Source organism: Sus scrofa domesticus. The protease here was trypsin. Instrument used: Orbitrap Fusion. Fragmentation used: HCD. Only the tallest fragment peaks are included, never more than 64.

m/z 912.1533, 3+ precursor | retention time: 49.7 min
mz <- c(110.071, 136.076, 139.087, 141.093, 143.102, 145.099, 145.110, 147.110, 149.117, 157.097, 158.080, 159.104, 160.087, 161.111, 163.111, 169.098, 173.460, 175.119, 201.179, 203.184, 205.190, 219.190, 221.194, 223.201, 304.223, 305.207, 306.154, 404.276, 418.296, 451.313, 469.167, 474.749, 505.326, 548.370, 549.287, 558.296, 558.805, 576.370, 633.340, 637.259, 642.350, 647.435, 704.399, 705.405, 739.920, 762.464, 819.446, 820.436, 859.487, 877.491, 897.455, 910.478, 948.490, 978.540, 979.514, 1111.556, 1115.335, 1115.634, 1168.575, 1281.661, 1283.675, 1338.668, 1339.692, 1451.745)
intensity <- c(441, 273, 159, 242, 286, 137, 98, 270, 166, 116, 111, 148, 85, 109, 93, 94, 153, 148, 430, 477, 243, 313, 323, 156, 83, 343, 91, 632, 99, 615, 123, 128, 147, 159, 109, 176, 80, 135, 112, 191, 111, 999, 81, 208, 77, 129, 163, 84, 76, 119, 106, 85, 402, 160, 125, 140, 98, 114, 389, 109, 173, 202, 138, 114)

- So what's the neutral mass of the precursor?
  The calculation (m/z − 1.00728) × 3 returns 2733.438 Da.

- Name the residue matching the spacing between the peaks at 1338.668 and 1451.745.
  The match is leucine or isoleucine (L/I): gap 113.077, residue mass 113.084.

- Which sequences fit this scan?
  (itraq8)-VTAENEYGIGLPAHTDDPVK(itraq8) (0.99)

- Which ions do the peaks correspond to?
  * 451.313 = y(1) +K(itraq8)
* 647.435 = y(3) +PV
* 762.464 = y(4) +D
* 877.491 = y(5) +D
* 978.540 = y(6) +T
* 558.296 = y(7)^2 +H
* 1283.675 = y(9) +PA
* 642.350 = y(9)^2
* 404.276 = b(1) +(itraq8)-V
* 505.326 = b(2) +T
* 576.370 = b(3) +A
* 705.405 = b(4) +E
* 819.446 = b(5) +N
* 948.490 = b(6) +E
* 1111.556 = b(7) +Y
* 1168.575 = b(8) +G
* 1281.661 = b(9) +I
* 1338.668 = b(10) +G
* 1451.745 = b(11) +L
* 859.487 = y(5)-H2O
* 549.287 = y(7)-H2O^2
* 633.340 = y(9)-H2O^2
* 548.370 = a(3)
* 169.098 = int(PA)
* 306.154 = int(PAH)
* 469.167 = int(HTDD)
* 637.259 = int(PAHTDD)
* 110.071 = imm. H
* 136.076 = imm. Y

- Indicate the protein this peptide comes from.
  Titin (A0A480SN35), residues 17882 to 17901; number of other genes with the same peptide: 20.

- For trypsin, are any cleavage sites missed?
  No missed cleavages.

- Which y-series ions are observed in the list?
  y1, y3, y4, y5, y6, y7 and y9.

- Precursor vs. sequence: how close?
  The error is -2.0 ppm relative to the theoretical m/z of 912.1551.